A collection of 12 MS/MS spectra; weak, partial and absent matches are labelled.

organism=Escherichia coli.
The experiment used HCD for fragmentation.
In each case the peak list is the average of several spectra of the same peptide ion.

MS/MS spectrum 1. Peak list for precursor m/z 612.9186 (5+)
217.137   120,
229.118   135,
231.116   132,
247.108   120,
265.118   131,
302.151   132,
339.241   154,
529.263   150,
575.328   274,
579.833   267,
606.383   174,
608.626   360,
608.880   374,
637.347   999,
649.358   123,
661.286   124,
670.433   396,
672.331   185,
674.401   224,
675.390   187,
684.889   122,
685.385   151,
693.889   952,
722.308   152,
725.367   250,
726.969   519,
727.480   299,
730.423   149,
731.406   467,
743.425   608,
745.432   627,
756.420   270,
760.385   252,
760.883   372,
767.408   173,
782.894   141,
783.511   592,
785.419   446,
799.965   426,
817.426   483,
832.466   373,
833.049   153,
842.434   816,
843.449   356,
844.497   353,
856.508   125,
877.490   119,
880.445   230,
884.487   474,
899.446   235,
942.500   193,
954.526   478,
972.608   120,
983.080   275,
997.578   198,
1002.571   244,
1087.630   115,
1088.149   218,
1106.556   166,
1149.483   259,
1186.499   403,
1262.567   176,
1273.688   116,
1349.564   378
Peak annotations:
575.33: y5
674.40: y6 +V
745.43: y7 +A
844.50: y8 +V
1087.63: y10 +DK
579.83: y11²⁺ +A
1273.69: y12 +N[Deamidated]
637.35: y12²⁺
693.89: y13²⁺ +L
743.43: y14²⁺ +V
799.97: y15²⁺ +I
856.51: y16²⁺ +I
1186.50: b11
1349.56: b12 +Y
684.89: y13-H2O²⁺
685.39: y13-H2O²⁺+i
Assignment: AEYTPHVDTGDYIIVLN[Deamidated]ADKVAVTGNKR
Match probability: 90%

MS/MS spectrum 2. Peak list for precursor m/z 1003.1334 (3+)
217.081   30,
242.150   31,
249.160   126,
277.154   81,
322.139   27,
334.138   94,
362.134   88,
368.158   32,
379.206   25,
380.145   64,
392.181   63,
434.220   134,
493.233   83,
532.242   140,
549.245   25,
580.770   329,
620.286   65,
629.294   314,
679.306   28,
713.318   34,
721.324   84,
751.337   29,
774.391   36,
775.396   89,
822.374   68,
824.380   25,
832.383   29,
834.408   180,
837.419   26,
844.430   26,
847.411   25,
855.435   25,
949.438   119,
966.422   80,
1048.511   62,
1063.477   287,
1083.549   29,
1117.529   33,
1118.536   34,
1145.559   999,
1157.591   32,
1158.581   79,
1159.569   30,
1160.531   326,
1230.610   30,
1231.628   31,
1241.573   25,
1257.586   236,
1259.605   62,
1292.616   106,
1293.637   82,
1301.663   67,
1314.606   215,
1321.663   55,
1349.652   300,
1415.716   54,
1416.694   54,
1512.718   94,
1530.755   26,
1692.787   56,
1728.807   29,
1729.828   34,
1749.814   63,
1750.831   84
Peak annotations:
379.21: y3 +FGR
751.34: y6 +EEN
822.37: y7 +A
966.42: y9 +GS
1063.48: y10 +P
532.24: y10²⁺
1160.53: y11 +P
580.77: y11²⁺
1257.59: y12 +P
629.29: y12²⁺
1314.61: y13 +G
334.14: b3 +AFD
855.44: b8
1117.53: b10 +FD
1230.61: b11 +L
1301.66: b12 +A
1416.69: b13 +N[Deamidated]
847.41: b15²⁺ +NY
1750.83: b16 +G
620.29: y12-H2O²⁺
837.42: b8-H2O
1512.72: b14-H2O
1118.54: b10+i
1231.63: b11+i
Assignment: AFDLGITHFDLAN[Deamidated]NYGPPPGSAEENFGR
Match probability: 70%
Other possibilities: AFDLGITHFDLANN[Deamidated]YGPPPGSAEENFGR 30%
Same sequence; the site is what is uncertain.

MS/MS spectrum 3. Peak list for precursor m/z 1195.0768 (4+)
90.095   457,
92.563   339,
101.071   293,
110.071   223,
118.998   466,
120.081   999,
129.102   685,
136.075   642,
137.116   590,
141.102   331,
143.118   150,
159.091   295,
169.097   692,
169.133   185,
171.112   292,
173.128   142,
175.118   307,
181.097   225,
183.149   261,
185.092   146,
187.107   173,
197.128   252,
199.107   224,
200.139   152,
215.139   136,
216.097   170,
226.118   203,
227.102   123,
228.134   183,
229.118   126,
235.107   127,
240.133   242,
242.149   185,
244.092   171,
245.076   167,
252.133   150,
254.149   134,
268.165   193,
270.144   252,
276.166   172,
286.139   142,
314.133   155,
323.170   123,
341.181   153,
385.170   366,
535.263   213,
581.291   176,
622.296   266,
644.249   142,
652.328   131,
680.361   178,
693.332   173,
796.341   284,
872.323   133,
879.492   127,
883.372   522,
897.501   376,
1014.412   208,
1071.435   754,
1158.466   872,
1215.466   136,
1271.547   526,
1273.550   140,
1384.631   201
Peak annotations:
175.12: y1 +R
276.17: y2 +T
535.26: y4 +C[Carbamidomethyl]V
622.30: y5 +S
693.33: y6 +A
796.34: y7 +C
883.37: y8 +S
1014.41: y9 +M
1071.44: y10 +G
1158.47: y11 +S
1271.55: y12 +L
1384.63: y13 +L
200.14: b2 +AK
897.50: b9
197.13: b4-NH3²⁺
680.36: b7-NH3
879.49: b9-H2O
240.13: internal-PAA
314.13: internal-PSE
341.18: internal-PAAT
385.17: internal-PSEA
101.07: immonium Q
Assignment: AKPLAESSIPSEALTAVSEALPAATADDDDSQQLLLSGMSCASC[Carbamidomethyl]VTR
Match probability: 90%

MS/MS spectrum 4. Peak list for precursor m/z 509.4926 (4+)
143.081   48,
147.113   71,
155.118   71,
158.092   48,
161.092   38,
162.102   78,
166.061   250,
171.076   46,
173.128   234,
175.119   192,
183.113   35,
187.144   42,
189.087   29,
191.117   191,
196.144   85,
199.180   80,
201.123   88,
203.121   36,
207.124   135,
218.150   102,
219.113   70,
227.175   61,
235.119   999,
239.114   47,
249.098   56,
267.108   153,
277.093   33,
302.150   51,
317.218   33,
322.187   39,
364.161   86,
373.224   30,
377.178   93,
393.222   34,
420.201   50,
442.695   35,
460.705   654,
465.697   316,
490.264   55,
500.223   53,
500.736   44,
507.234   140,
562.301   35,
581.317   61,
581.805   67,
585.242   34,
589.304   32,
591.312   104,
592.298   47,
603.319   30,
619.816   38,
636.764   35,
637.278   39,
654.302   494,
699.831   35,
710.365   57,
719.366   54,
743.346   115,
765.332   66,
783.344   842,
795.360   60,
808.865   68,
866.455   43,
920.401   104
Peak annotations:
147.11: y1 +K
218.15: y2 +A
317.22: y3 +V
562.30: y10²⁺
619.82: y11²⁺ +D
699.83: y12²⁺ +C[Carbamidomethyl]
743.35: y13²⁺ +S
808.87: y14²⁺ +M
219.11: b2 +AF
201.12: y2-NH3
302.15: b3-H2O
191.12: a2
Assignment: AFTVMSC[Carbamidomethyl]DNVRENGHVAK
Match probability: 90%

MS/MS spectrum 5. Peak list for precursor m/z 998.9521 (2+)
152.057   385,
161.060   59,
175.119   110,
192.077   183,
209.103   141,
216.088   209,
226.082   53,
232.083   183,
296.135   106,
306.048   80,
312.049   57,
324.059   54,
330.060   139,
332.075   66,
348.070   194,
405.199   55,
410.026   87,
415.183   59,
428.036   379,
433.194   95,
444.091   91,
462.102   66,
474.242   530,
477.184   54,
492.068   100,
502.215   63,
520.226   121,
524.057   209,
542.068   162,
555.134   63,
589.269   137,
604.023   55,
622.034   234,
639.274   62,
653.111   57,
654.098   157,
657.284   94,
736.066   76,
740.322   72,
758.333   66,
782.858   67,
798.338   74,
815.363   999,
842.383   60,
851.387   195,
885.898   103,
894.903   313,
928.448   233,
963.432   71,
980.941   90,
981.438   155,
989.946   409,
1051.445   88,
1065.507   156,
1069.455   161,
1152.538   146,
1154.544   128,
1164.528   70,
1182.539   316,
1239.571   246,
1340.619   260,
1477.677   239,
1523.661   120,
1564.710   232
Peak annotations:
175.12: y1 +R
474.24: y4 +NNA
589.27: y5 +D
815.36: y7 +PE
928.45: y8 +L
1065.51: y9 +H
1152.54: y10 +S
1239.57: y11 +S
1340.62: y12 +T
1477.68: y13 +H
1564.71: y14 +S
782.86: y14²⁺
851.39: y15²⁺ +H
894.90: y16²⁺ +S
963.43: y17²⁺ +H
209.10: b2 +AH
296.14: b3 +S
433.19: b4 +H
520.23: b5 +S
657.28: b6 +H
758.33: b7 +T
1069.46: b10 +SSH
1182.54: b11 +L
1523.66: b14 +PED
798.34: y7-NH3
842.38: y15-H2O²⁺
885.90: y16-H2O²⁺
415.18: b4-H2O
502.22: b5-H2O
639.27: b6-H2O
740.32: b7-H2O
1051.45: b10-H2O
1164.53: b11-H2O
405.20: a4
1154.54: a11
989.95: precursor-H2O²⁺
Assignment: AHSHSHTSSHLPEDNNAR
Match probability: 99%

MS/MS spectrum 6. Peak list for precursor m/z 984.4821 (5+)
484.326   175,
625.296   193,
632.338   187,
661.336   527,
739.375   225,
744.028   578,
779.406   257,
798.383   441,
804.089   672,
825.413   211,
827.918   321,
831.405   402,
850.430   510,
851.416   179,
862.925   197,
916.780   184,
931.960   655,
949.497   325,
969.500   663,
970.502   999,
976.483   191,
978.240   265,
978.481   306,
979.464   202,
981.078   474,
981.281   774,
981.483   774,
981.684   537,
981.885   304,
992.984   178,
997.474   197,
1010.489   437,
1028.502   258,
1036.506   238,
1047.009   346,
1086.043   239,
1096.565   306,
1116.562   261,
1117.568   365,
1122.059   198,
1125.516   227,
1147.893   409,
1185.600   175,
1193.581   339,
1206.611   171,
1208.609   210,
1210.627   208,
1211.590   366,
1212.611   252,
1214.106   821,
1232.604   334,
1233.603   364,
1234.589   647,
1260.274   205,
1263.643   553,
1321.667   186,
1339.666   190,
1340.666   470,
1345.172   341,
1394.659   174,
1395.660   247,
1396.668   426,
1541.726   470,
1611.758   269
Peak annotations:
625.30: y5
825.41: y7 +TV
1010.49: y9 +GQ
1125.52: y10 +N[Deamidated]
992.98: y18²⁺
1036.51: y19²⁺ +S
1086.04: y20²⁺ +V
1185.60: y22²⁺ +QA
1214.11: y23²⁺ +G
1263.64: y24²⁺ +V
1345.17: y25²⁺ +Y
1147.89: y32³⁺
1193.58: y33³⁺ +H
1028.50: b10
1212.61: b12 +LA
1340.67: b13 +Q
739.38: b14²⁺ +H
997.47: b19²⁺
1047.01: b20²⁺ +V
744.03: b21³⁺ +H
798.38: b22³⁺ +Y
831.41: b23³⁺ +V
916.78: b26³⁺ +GQA
981.08: precursor-NH3⁵⁺
981.28: precursor-NH3⁵⁺+i
981.48: precursor-NH3⁵⁺+2i
981.68: precursor-NH3⁵⁺+3i
Assignment: AADREAVESVLAQHGLADC[Carbamidomethyl]VHYVGQAVSGDRFVITAN[Deamidated]GQTVFSESR
Match probability: 90%

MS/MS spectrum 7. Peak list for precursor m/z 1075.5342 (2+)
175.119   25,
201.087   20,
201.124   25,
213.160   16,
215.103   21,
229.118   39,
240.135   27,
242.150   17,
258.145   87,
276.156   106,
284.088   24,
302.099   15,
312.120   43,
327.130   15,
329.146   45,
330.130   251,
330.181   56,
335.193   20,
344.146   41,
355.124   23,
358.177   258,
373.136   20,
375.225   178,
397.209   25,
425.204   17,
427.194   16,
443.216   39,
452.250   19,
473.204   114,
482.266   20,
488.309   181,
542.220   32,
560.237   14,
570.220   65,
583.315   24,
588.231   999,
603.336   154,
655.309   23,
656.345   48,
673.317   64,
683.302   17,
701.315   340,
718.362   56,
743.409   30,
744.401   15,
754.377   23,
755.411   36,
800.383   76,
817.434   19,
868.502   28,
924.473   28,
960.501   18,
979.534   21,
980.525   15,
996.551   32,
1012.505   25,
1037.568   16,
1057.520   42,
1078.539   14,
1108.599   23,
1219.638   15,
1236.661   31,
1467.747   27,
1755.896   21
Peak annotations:
335.19: y3 +STK
482.27: y4 +F
583.32: y5 +T
924.47: y8 +NNL
1037.57: y9 +L
1108.60: y10 +A
1236.66: y11 +Q
201.09: b2 +AE
329.15: b3 +Q
1219.64: y11-NH3
312.12: b3-NH3
425.20: b4-NH3
683.30: b6-NH3
Assignment: AEQLEEN[Deamidated]VQALNNLTFSTK
Match probability: 45%
Other possibilities: AEQ[Deamidated]LEENVQALNNLTFSTK 40%
Same sequence; the site is what is uncertain.

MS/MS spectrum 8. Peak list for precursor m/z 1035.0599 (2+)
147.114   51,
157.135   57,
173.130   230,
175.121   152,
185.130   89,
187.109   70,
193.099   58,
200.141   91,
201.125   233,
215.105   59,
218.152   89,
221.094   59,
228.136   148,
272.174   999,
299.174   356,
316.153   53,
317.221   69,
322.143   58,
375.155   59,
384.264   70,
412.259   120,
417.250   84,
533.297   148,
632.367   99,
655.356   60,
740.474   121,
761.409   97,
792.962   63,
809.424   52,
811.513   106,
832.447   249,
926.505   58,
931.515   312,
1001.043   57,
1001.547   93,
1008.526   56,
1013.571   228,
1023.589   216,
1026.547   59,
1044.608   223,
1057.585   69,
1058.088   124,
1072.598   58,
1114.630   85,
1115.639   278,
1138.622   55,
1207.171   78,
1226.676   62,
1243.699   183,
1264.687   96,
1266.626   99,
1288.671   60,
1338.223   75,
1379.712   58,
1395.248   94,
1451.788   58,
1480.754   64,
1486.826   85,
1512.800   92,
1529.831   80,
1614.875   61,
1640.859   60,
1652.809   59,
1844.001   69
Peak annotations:
147.11: y1 +K
218.15: y2 +A
317.22: y3 +V
533.30: y5 +SE
632.37: y6 +V
761.41: y7 +E
832.45: y8 +A
931.52: y9 +V
1044.61: y10 +I
1115.64: y11 +A
1243.70: y12 +Q
1486.83: y14 +DK
1614.88: y15 +Q
1138.62: b10
200.14: y2-H2O
201.13: y2-NH3
1226.68: y12-NH3
1026.55: precursor-NH3²⁺
316.15: internal-EVS
412.26: internal-QAIV
Assignment: [Acetyl]-ALN[Deamidated]LQDKQAIVAEVSEVAK
Match probability: 98%

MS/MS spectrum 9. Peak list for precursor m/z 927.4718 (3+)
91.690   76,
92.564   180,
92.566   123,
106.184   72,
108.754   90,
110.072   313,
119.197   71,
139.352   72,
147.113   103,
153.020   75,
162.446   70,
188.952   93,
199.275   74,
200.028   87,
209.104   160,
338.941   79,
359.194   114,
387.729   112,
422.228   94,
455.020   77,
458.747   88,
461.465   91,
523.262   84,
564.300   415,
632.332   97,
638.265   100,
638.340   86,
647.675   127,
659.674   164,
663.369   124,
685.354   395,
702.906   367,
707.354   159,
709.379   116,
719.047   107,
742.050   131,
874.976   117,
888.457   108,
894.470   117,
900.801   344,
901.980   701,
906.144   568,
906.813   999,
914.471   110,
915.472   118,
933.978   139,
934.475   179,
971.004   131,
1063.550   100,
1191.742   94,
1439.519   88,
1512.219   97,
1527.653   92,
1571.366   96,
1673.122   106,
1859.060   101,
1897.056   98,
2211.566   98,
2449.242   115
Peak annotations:
147.11: y1 +K
564.30: y5
663.37: y6 +V
914.47: y8 +HN
209.10: b2 +AH
422.23: b4 +GR
387.73: b7²⁺ +PVR
933.98: b17²⁺
359.19: y3-NH3
906.14: precursor-CH4SO³⁺
110.07: immonium H
915.47: y8+i
934.48: b17²⁺+i
Assignment: AHGRPVRQPGKTFATM[Oxidation]DHNVSTQTK
Match probability: 90%

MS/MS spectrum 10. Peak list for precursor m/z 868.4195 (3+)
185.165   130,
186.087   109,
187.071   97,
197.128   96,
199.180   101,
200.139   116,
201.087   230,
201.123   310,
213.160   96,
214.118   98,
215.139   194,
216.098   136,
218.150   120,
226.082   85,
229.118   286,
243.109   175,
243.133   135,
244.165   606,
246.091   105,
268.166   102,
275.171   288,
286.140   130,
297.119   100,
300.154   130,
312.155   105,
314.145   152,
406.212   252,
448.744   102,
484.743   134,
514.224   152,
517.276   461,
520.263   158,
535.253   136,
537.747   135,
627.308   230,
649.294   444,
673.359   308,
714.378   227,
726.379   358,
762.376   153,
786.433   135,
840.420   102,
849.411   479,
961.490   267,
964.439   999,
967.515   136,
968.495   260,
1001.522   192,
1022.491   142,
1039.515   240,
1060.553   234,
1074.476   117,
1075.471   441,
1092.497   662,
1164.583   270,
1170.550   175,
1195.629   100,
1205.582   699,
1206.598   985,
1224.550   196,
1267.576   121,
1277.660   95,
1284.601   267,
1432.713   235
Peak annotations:
218.15: y2 +AK
275.17: y3 +G
406.21: y4 +M
535.25: y5 +E
649.29: y6 +N
762.38: y7 +I
849.41: y8 +S
964.44: y9 +D
1092.50: y10 +Q
1205.58: y11 +L
1432.71: y14 +GGI
201.09: b2 +AE
514.22: b5 +GQQ
627.31: b6 +L
726.38: b7 +V
200.14: y2-H2O
201.12: y2-NH3
1075.47: y10-NH3
537.75: y10-H2O²⁺
1022.49: b10-H2O
1267.58: b13-H2O
185.17: internal-LV-CO
186.09: internal-GQ
187.07: internal-EG
213.16: internal-LV
246.09: internal-MGG
314.15: internal-GQQ
1206.60: y11+i
Assignment: AEGQQLVN[Deamidated]QAMGGILQDSINEMGAK
Match probability: 95%

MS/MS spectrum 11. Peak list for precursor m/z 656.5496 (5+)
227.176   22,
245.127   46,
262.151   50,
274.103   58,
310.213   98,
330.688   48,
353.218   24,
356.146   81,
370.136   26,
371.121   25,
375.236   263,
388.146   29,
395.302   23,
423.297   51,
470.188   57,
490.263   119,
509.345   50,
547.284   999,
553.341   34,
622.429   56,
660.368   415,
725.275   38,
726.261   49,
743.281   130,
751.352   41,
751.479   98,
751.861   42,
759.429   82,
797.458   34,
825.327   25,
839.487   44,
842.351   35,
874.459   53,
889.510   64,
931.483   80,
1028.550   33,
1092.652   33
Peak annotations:
262.15: y2 +SR
375.24: y3 +L
490.26: y4 +D
547.28: y5 +G
660.37: y6 +I
330.69: y6²⁺
759.43: y7 +V
874.46: y8 +D
931.48: y9 +G
509.35: b5
622.43: b6 +L
751.48: b7 +E
1092.65: b10 +PIM
889.51: b16²⁺
245.13: y2-NH3
227.18: internal-LL
274.10: internal-TGD
310.21: internal-PVL
356.15: internal-PEE
388.15: internal-NTGD
423.30: internal-PVLL
470.19: internal-PEEN
Assignment: AKPVLLEPIMKVEVETPEENTGDVIGDLSR
Match probability: 90%

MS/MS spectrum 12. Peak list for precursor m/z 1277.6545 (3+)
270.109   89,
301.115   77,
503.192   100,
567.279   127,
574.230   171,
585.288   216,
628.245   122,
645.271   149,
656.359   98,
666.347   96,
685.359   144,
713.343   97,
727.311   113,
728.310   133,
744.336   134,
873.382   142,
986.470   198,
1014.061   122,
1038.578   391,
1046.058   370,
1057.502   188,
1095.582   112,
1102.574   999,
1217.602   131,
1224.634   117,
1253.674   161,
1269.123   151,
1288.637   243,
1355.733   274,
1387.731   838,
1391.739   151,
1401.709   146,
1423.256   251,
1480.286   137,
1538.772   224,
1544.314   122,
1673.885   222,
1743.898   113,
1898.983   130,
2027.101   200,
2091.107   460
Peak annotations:
1102.57: y10
1217.60: y11 +D
1288.64: y12 +A
1401.71: y13 +I
1538.77: y14 +H
2091.11: y20
1046.06: y20²⁺
1095.58: y21²⁺ +V
1387.73: y27²⁺
1423.26: y28²⁺ +A
1544.31: y30²⁺ +EL
1743.90: y34²⁺
574.23: b5
645.27: b6 +A
744.34: b7 +V
873.38: b8 +E
986.47: b9 +L
1057.50: b10 +A
1038.58: y10-CH4SO
1224.63: y12-CH4SO
2027.10: y20-CH4SO
1014.06: y20-CH4SO²⁺
1355.73: y27-CH4SO²⁺
628.25: b6-NH3
727.31: b7-NH3
270.11: internal-PGD
301.12: internal-NDA
503.19: internal-C[Carbamidomethyl]LND
585.29: internal-PGDTTL
Assignment: AC[Carbamidomethyl]LNDAVELAPGDTTLVPTGLAIHIADPSLAAM[Oxidation]MLPR
Match probability: 45%
Other possibilities: AC[Carbamidomethyl]LNDAVELAPGDTTLVPTGLAIHIADPSLAAMM[Oxidation]LPR 40%
Same sequence; the site is what is uncertain.